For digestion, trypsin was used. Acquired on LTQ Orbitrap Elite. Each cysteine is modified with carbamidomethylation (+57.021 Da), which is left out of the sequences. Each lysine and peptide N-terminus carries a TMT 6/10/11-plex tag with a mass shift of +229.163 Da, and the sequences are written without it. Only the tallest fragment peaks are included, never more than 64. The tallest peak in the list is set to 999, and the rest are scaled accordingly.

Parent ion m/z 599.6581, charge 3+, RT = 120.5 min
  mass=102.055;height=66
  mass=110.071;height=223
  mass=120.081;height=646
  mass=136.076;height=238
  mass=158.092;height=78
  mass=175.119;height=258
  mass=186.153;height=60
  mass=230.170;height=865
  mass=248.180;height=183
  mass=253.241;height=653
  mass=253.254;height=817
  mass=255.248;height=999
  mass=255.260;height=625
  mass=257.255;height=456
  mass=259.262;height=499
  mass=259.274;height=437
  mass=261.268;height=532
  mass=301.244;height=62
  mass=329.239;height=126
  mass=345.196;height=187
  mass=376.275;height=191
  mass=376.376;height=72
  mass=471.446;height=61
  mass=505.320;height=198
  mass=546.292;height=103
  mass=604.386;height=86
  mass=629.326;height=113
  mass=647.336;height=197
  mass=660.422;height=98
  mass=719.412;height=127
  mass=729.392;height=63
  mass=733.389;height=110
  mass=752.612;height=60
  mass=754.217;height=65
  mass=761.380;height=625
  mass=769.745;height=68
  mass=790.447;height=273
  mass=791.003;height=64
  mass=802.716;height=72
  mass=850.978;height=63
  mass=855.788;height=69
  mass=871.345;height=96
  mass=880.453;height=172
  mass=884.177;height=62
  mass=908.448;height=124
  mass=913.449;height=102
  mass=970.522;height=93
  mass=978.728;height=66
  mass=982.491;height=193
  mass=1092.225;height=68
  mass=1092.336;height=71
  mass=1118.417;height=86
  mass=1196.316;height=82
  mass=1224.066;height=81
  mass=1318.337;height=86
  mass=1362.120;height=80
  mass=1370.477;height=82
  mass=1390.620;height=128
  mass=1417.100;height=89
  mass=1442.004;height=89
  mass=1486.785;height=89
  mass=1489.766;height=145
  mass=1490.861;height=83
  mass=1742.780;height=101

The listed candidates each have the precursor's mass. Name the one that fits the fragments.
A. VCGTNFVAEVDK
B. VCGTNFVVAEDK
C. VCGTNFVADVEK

Result: C, VCGTNFVADVEK. Match counts for b and y ions: 8 for A, 7 for B and 10 for C.

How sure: 99%
Identified fragments:
376.28	y1
505.32	y2
604.39	y3
719.41	y4
790.45	y5
329.24	b1
546.29	b3
647.34	b4
761.38	b5
908.45	b6
629.33	b4-H2O
301.24	a1
733.39	a5
880.45	a6
102.06	immonium E
120.08	immonium F
230.17	intact tag